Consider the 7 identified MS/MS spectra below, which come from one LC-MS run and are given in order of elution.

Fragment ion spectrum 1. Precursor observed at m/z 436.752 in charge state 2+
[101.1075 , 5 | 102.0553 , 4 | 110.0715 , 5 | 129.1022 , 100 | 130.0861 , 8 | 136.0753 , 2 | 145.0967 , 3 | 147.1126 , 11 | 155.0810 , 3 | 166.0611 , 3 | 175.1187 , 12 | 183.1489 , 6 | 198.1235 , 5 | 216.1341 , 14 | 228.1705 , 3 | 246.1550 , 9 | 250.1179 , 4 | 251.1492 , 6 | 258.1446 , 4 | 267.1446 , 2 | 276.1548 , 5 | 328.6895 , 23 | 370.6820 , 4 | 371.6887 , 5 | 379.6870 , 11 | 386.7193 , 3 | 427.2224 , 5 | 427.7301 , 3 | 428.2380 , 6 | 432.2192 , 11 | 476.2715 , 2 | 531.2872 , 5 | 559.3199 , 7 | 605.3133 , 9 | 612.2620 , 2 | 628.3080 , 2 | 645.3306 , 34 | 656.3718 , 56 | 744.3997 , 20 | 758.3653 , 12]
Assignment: KVNVGEAR
ID confidence: 99%
Peak labels:
[101.1075 , 5 <a1> | 102.0553 , 4 <E immonium> | 110.0715 , 5 <?> | 129.1022 , 100 <?> | 130.0861 , 8 <?> | 136.0753 , 2 <?> | 145.0967 , 3 <?> | 147.1126 , 11 <?> | 155.0810 , 3 <?> | 166.0611 , 3 <?> | 175.1187 , 12 <y1> | 183.1489 , 6 <?> | 198.1235 , 5 <?> | 216.1341 , 14 <?> | 228.1705 , 3 <b2> | 246.1550 , 9 <y2> | 250.1179 , 4 <?> | 251.1492 , 6 <?> | 258.1446 , 4 <?> | 267.1446 , 2 <?> | 276.1548 , 5 <?> | 328.6895 , 23 <?> | 370.6820 , 4 <?> | 371.6887 , 5 <?> | 379.6870 , 11 <?> | 386.7193 , 3 <?> | 427.2224 , 5 <?> | 427.7301 , 3 <?> | 428.2380 , 6 <precursor-NH3++> | 432.2192 , 11 <y4> | 476.2715 , 2 <?> | 531.2872 , 5 <y5> | 559.3199 , 7 <?> | 605.3133 , 9 <?> | 612.2620 , 2 <?> | 628.3080 , 2 <y6-NH3> | 645.3306 , 34 <y6> | 656.3718 , 56 <?> | 744.3997 , 20 <y7> | 758.3653 , 12 <?>]

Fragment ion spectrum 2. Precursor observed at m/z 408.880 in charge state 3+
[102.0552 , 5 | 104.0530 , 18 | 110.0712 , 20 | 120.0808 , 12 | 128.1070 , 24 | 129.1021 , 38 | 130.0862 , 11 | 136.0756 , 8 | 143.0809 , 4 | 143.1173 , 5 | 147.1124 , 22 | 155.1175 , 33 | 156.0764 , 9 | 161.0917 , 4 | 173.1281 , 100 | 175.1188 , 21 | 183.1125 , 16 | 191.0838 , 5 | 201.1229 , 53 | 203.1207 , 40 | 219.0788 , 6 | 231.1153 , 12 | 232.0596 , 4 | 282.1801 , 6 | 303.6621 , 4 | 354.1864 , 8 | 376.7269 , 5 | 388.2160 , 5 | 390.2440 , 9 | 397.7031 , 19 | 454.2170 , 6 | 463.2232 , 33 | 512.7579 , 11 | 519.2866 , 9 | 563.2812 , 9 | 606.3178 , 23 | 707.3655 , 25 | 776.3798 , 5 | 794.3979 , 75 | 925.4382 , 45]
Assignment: VTVMSTSESKR
ID confidence: 99%
Peak labels:
[102.0552 , 5 <E immonium> | 104.0530 , 18 <M immonium> | 110.0712 , 20 <?> | 120.0808 , 12 <?> | 128.1070 , 24 <?> | 129.1021 , 38 <?> | 130.0862 , 11 <?> | 136.0756 , 8 <?> | 143.0809 , 4 <?> | 143.1173 , 5 <?> | 147.1124 , 22 <?> | 155.1175 , 33 <?> | 156.0764 , 9 <?> | 161.0917 , 4 <?> | 173.1281 , 100 <a2> | 175.1188 , 21 <y1> | 183.1125 , 16 <b2-H2O> | 191.0838 , 5 <int. MS-CO> | 201.1229 , 53 <b2> | 203.1207 , 40 <int. VM-CO> | 219.0788 , 6 <int. MS> | 231.1153 , 12 <int. VM> | 232.0596 , 4 <?> | 282.1801 , 6 <b3-H2O> | 303.6621 , 4 <y5++> | 354.1864 , 8 <y6++> | 376.7269 , 5 <?> | 388.2160 , 5 <?> | 390.2440 , 9 <y3> | 397.7031 , 19 <y7++> | 454.2170 , 6 <y8-H2O++> | 463.2232 , 33 <y8++> | 512.7579 , 11 <y9++> | 519.2866 , 9 <y4> | 563.2812 , 9 <y10++> | 606.3178 , 23 <y5> | 707.3655 , 25 <y6> | 776.3798 , 5 <y7-H2O> | 794.3979 , 75 <y7> | 925.4382 , 45 <y8>]

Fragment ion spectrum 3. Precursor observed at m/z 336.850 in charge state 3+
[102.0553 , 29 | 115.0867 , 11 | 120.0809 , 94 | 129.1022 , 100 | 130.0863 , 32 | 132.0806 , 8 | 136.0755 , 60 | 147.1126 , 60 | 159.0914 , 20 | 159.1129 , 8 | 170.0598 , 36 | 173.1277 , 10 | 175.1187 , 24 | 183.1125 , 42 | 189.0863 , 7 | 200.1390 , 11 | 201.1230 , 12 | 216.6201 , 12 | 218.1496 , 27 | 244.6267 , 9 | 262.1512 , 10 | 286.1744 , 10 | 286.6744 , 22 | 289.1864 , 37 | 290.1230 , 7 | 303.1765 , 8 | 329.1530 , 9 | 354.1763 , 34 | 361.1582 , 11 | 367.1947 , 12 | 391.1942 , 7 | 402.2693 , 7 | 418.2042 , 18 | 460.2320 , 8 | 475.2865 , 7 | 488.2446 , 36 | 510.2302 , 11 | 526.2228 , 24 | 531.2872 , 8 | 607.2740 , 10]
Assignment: AKYDEIAAK
ID confidence: 99%
Peak labels:
[102.0553 , 29 <E immonium> | 115.0867 , 11 <?> | 120.0809 , 94 <?> | 129.1022 , 100 <y1-H2O> | 130.0863 , 32 <y1-NH3> | 132.0806 , 8 <?> | 136.0755 , 60 <Y immonium> | 147.1126 , 60 <y1> | 159.0914 , 20 <?> | 159.1129 , 8 <?> | 170.0598 , 36 <?> | 173.1277 , 10 <?> | 175.1187 , 24 <?> | 183.1125 , 42 <b2-NH3> | 189.0863 , 7 <?> | 200.1390 , 11 <b2> | 201.1230 , 12 <y2-NH3> | 216.6201 , 12 <?> | 218.1496 , 27 <y2> | 244.6267 , 9 <?> | 262.1512 , 10 <?> | 286.1744 , 10 <?> | 286.6744 , 22 <?> | 289.1864 , 37 <y3> | 290.1230 , 7 <?> | 303.1765 , 8 <?> | 329.1530 , 9 <?> | 354.1763 , 34 <?> | 361.1582 , 11 <?> | 367.1947 , 12 <?> | 391.1942 , 7 <?> | 402.2693 , 7 <y4> | 418.2042 , 18 <?> | 460.2320 , 8 <?> | 475.2865 , 7 <?> | 488.2446 , 36 <?> | 510.2302 , 11 <?> | 526.2228 , 24 <?> | 531.2872 , 8 <?> | 607.2740 , 10 <b5>]

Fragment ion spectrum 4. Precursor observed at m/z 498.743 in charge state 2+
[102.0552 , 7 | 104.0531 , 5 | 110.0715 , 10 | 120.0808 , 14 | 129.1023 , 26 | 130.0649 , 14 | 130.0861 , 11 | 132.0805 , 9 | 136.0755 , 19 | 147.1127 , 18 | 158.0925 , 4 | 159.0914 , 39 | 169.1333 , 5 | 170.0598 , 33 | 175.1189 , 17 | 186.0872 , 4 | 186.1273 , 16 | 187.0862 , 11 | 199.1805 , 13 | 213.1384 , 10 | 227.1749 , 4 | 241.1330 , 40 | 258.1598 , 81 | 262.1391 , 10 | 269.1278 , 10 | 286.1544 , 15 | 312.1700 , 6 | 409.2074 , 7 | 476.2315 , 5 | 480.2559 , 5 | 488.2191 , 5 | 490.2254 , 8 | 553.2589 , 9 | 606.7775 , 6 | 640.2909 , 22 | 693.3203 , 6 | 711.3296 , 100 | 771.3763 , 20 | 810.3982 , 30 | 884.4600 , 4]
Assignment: WVASGSFDK
ID confidence: 99%
Peak labels:
[102.0552 , 7 <?> | 104.0531 , 5 <?> | 110.0715 , 10 <?> | 120.0808 , 14 <F immonium> | 129.1023 , 26 <y1-H2O> | 130.0649 , 14 <?> | 130.0861 , 11 <y1-NH3> | 132.0805 , 9 <?> | 136.0755 , 19 <?> | 147.1127 , 18 <y1> | 158.0925 , 4 <?> | 159.0914 , 39 <W immonium> | 169.1333 , 5 <?> | 170.0598 , 33 <?> | 175.1189 , 17 <?> | 186.0872 , 4 <?> | 186.1273 , 16 <?> | 187.0862 , 11 <?> | 199.1805 , 13 <?> | 213.1384 , 10 <?> | 227.1749 , 4 <?> | 241.1330 , 40 <?> | 258.1598 , 81 <a2> | 262.1391 , 10 <y2> | 269.1278 , 10 <?> | 286.1544 , 15 <b2> | 312.1700 , 6 <?> | 409.2074 , 7 <y3> | 476.2315 , 5 <?> | 480.2559 , 5 <?> | 488.2191 , 5 <?> | 490.2254 , 8 <precursor-NH3++> | 553.2589 , 9 <y5> | 606.7775 , 6 <?> | 640.2909 , 22 <y6> | 693.3203 , 6 <y7-H2O> | 711.3296 , 100 <y7> | 771.3763 , 20 <?> | 810.3982 , 30 <y8> | 884.4600 , 4 <?>]

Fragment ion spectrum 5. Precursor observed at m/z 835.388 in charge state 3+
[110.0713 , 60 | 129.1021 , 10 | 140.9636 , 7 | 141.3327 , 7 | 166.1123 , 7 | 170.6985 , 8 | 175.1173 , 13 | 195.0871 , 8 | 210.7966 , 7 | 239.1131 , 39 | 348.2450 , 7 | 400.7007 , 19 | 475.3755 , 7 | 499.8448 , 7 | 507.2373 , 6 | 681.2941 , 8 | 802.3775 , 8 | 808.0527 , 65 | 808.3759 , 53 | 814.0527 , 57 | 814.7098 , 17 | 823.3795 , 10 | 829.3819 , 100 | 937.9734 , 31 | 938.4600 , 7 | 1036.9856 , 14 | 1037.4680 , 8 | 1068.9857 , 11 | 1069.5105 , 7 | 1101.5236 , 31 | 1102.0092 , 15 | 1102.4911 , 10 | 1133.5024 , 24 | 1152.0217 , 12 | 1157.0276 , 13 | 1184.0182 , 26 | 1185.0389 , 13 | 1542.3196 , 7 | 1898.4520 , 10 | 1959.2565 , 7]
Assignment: HTEM(ox)DAQTIAQLGYEGPEGERR
ID confidence: 90%
Peak labels:
[110.0713 , 60 <H immonium> | 129.1021 , 10 <?> | 140.9636 , 7 <?> | 141.3327 , 7 <?> | 166.1123 , 7 <y2++> | 170.6985 , 8 <?> | 175.1173 , 13 <y1> | 195.0871 , 8 <?> | 210.7966 , 7 <?> | 239.1131 , 39 <b2> | 348.2450 , 7 <?> | 400.7007 , 19 <y7++> | 475.3755 , 7 <?> | 499.8448 , 7 <?> | 507.2373 , 6 <?> | 681.2941 , 8 <?> | 802.3775 , 8 <?> | 808.0527 , 65 <?> | 808.3759 , 53 <?> | 814.0527 , 57 <precursor-CH4SO+++> | 814.7098 , 17 <?> | 823.3795 , 10 <?> | 829.3819 , 100 <precursor-H2O+++> | 937.9734 , 31 <y17++> | 938.4600 , 7 <?> | 1036.9856 , 14 <?> | 1037.4680 , 8 <?> | 1068.9857 , 11 <y19++> | 1069.5105 , 7 <?> | 1101.5236 , 31 <?> | 1102.0092 , 15 <?> | 1102.4911 , 10 <?> | 1133.5024 , 24 <y20++> | 1152.0217 , 12 <?> | 1157.0276 , 13 <b21-NH3++> | 1184.0182 , 26 <y21++> | 1185.0389 , 13 <?> | 1542.3196 , 7 <?> | 1898.4520 , 10 <?> | 1959.2565 , 7 <?>]

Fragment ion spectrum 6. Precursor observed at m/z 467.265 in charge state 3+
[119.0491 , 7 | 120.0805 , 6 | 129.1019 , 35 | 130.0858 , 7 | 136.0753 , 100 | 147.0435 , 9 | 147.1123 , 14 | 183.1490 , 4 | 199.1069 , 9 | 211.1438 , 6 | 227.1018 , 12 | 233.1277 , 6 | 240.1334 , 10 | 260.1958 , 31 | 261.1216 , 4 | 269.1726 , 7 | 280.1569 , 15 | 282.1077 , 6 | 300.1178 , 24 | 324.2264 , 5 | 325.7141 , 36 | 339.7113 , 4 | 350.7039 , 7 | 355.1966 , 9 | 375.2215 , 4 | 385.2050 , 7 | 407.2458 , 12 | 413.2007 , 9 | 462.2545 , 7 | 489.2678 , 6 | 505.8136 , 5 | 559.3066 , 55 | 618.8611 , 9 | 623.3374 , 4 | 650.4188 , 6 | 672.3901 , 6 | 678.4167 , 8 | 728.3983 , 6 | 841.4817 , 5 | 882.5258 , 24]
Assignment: YPEKPLLPSDLK
ID confidence: 99%
Peak labels:
[119.0491 , 7 <?> | 120.0805 , 6 <?> | 129.1019 , 35 <y1-H2O> | 130.0858 , 7 <y1-NH3> | 136.0753 , 100 <Y immonium> | 147.0435 , 9 <?> | 147.1123 , 14 <y1> | 183.1490 , 4 <int. PL-CO> | 199.1069 , 9 <int. PE-CO> | 211.1438 , 6 <int. PL> | 227.1018 , 12 <int. PE> | 233.1277 , 6 <a2> | 240.1334 , 10 <?> | 260.1958 , 31 <y2> | 261.1216 , 4 <b2> | 269.1726 , 7 <?> | 280.1569 , 15 <y5++> | 282.1077 , 6 <int. PSD-H2O> | 300.1178 , 24 <int. PSD> | 324.2264 , 5 <int. PLL> | 325.7141 , 36 <?> | 339.7113 , 4 <?> | 350.7039 , 7 <?> | 355.1966 , 9 <int. PEK> | 375.2215 , 4 <y3> | 385.2050 , 7 <?> | 407.2458 , 12 <?> | 413.2007 , 9 <int. LPSD> | 462.2545 , 7 <y4> | 489.2678 , 6 <?> | 505.8136 , 5 <y9++> | 559.3066 , 55 <y5> | 618.8611 , 9 <y11++> | 623.3374 , 4 <int. PLLPSD> | 650.4188 , 6 <?> | 672.3901 , 6 <y6> | 678.4167 , 8 <int. PEKPLL> | 728.3983 , 6 <b6> | 841.4817 , 5 <b7> | 882.5258 , 24 <y8>]

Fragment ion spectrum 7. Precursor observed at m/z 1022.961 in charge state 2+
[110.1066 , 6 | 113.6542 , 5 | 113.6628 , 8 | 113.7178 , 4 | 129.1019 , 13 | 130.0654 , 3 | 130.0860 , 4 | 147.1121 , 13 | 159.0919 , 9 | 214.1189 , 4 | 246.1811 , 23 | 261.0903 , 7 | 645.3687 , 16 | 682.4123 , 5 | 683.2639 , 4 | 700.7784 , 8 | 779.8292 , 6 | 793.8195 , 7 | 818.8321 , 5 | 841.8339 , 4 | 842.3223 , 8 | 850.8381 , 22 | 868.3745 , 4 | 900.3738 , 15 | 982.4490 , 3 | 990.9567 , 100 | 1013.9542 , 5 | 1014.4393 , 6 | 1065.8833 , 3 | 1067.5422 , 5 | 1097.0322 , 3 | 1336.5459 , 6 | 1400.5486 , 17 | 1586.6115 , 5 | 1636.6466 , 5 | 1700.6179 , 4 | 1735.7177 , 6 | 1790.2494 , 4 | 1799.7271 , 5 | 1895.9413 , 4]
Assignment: MEVTM(ox)DRYENDWNVVK
ID confidence: 90%
Peak labels:
[110.1066 , 6 <?> | 113.6542 , 5 <?> | 113.6628 , 8 <?> | 113.7178 , 4 <?> | 129.1019 , 13 <y1-H2O> | 130.0654 , 3 <?> | 130.0860 , 4 <y1-NH3> | 147.1121 , 13 <y1> | 159.0919 , 9 <W immonium> | 214.1189 , 4 <int. NV> | 246.1811 , 23 <y2> | 261.0903 , 7 <b2> | 645.3687 , 16 <y5> | 682.4123 , 5 <?> | 683.2639 , 4 <?> | 700.7784 , 8 <b11++> | 779.8292 , 6 <?> | 793.8195 , 7 <b12++> | 818.8321 , 5 <?> | 841.8339 , 4 <b13-H2O++> | 842.3223 , 8 <b13-NH3++> | 850.8381 , 22 <b13++> | 868.3745 , 4 <?> | 900.3738 , 15 <b14++> | 982.4490 , 3 <?> | 990.9567 , 100 <precursor-CH4SO++> | 1013.9542 , 5 <precursor-H2O++> | 1014.4393 , 6 <precursor-NH3++> | 1065.8833 , 3 <?> | 1067.5422 , 5 <?> | 1097.0322 , 3 <?> | 1336.5459 , 6 <b11-CH4SO> | 1400.5486 , 17 <b11> | 1586.6115 , 5 <b12> | 1636.6466 , 5 <?> | 1700.6179 , 4 <?> | 1735.7177 , 6 <?> | 1790.2494 , 4 <?> | 1799.7271 , 5 <b14> | 1895.9413 , 4 <?>]

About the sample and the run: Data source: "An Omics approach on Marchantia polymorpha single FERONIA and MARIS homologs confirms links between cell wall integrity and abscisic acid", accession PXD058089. The sample was taken from Marchantia polymorpha. Recorded for this sample: run type: fraction series; material: thallus with rhizoids; pooled conditions: Tak-1, Tak-2, Mpfer-1, Mpmri-1; extract: strong cation exchange fractionation; fraction: SCX fraction 8. Digestion of the proteins employed trypsin. Spectra were recorded on Q Exactive Plus using HCD fragmentation.